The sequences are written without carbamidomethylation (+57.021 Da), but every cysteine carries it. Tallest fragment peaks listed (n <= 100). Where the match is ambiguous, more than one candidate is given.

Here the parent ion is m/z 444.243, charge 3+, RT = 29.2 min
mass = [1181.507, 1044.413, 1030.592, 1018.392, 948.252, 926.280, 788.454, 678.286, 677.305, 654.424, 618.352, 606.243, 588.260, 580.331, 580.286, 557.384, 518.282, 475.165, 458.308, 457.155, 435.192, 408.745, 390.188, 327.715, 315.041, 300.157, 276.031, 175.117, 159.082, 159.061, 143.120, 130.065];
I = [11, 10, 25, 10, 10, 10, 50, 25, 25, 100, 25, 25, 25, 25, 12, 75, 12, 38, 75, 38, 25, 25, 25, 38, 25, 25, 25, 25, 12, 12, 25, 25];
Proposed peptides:
- SCSASLAPVILGR: 0.90
Modified residues: only the fixed ones
Formula: C56H99N17O18S
Intensity explained: 44%
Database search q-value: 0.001
Protein match: Oxalate--CoA ligase (LOC101508208, A0A1S2Z468)
Residues: 297-309
Taxon: Cicer arietinum
Matched peaks: 175.117 -> y1 | 327.715 -> y6^2+ | 458.308 -> y4 | 475.165 -> b5-H2O | 557.384 -> y5 | 606.243 -> b6 | 654.424 -> y6 | 677.305 -> b7

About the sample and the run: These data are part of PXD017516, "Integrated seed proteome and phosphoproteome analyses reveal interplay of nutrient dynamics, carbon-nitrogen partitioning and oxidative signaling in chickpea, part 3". Organism of origin: Cicer arietinum. enzyme=trypsin. Instrument | TripleTOF 6600.